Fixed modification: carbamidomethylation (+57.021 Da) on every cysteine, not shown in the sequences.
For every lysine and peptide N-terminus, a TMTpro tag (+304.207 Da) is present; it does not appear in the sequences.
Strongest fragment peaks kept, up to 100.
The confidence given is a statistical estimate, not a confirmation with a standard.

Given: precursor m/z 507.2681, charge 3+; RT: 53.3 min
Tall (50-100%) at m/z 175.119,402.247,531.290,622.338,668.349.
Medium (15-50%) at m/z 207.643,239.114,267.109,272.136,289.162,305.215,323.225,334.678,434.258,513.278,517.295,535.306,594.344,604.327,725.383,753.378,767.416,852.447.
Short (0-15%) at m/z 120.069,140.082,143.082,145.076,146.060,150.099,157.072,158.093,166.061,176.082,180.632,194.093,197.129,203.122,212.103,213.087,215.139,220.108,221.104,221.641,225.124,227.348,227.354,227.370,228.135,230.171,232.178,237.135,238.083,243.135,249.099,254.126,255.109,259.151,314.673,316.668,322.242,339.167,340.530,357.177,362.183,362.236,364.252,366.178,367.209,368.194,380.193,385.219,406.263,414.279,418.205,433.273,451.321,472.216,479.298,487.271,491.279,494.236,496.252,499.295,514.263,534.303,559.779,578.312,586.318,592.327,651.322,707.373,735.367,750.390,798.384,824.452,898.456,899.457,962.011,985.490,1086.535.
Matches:
1) ETSMVHELNR (firm)
Calculated mass: 1518.7785 Da
Precursor mass error: +2.6 ppm
Bond coverage: 9 of 9
Neutral mass: 1518.782 Da
Peak identities: b3 = 622.338, y4 = 531.290, y5 = 668.349, y1 = 175.119, y3 = 402.247, b4 = 753.378, b2 = 535.306, b1 = 434.258, b3-H2O = 604.327, internal HE = 267.109, y5 2+ = 334.678, y2-NH3 = 272.136, a4 = 725.383, y6 = 767.416, y2 = 289.162, a3 = 594.344, internal HE-CO = 239.114, b5 = 852.447, intact tag = 305.215, b2-H2O = 517.295, y4-H2O = 513.278, y1-NH3 = 158.093, internal HEL-H2O = 362.183, internal VH = 237.135, internal HE-H2O = 249.099, y3-NH3 = 385.219, b4-H2O = 735.367, a1 = 406.263, internal VHE = 366.178, y8 = 985.490, y5-NH3 = 651.322, y9 = 1086.535, internal EL-CO = 215.139, y4-NH3 = 514.263, internal HEL = 380.193, internal HELN = 494.236, internal ELN-H2O = 339.167, y7 13C = 899.457, a5 = 824.452, internal EL = 243.135, internal LN = 228.135, y7 = 898.456, b7 2+ = 559.779, internal ELN = 357.177, y6-NH3 = 750.390, internal EL-H2O = 225.124

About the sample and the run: Material from Rattus norvegicus was analysed. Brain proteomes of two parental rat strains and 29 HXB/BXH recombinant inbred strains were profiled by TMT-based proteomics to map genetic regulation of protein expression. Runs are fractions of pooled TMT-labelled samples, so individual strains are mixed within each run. Experimental condition: material: whole brain. The enzyme used for digestion was trypsin. Instrument and fragmentation method: Orbitrap Fusion, HCD.